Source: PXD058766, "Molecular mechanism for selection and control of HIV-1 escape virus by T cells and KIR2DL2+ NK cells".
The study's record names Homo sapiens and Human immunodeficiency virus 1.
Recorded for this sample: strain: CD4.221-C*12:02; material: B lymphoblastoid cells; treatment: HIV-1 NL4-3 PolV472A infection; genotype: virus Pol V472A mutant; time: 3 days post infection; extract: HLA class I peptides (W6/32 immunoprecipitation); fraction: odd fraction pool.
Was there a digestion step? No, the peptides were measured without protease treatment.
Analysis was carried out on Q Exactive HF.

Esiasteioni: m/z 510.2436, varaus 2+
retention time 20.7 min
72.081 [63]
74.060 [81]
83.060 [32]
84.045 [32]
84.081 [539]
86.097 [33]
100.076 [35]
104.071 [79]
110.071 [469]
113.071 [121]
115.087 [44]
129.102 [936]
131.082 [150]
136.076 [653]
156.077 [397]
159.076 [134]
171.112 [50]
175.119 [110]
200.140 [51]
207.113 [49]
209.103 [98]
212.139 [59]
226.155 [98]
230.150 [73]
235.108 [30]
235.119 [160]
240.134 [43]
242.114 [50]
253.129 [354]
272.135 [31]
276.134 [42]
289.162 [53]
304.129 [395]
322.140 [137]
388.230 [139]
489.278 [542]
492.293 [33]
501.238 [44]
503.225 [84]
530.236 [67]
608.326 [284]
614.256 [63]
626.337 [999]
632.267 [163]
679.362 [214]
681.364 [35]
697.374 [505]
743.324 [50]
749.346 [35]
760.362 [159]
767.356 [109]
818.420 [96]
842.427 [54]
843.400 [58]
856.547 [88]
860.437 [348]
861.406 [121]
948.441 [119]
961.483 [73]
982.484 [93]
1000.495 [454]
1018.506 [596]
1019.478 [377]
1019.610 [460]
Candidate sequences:
  ASTKESYPH, very strong
PTMs: none; Calculated mass: 1018.4720 Da; Error: +0.7 ppm; Backbone bonds with an ion: 7 of 8; Protein's organism: Homo sapiens; Observed mass: 1018.473 Da
Peaks accounted for:
156.077	y(1)+ +H
253.129	y(2)+ +P
503.225	y(4)+ +SY
632.267	y(5)+ +E
760.362	y(6)+ +K
861.406	y(7)+ +T
948.441	y(8)+ +S
159.076	b(2)+ +AS
767.356	b(7)+
235.119	y(2)-H2O+
614.256	y(5)-H2O+
843.400	y(7)-H2O+
242.114	b(3)-H2O+
749.346	b(7)-H2O+
131.082	a(2)+
501.238	prec-H2O++
1019.478	prec+
74.060	immonium T
84.045	immonium E-H2O
84.081	immonium K-NH3
110.071	immonium H
136.076	immonium Y
Apparently also in the isolation window: GTYAHTVNR [z=2] - y(1)+ 175.119, y(2)+ 289.162, b(3)+ 322.140, y(3)+ 388.230, y(4)+ 489.278, b(5)+ 530.236, y(5)+ 626.337, y(6)+ 697.374, y(7)+ 860.437, y(8)+ 961.483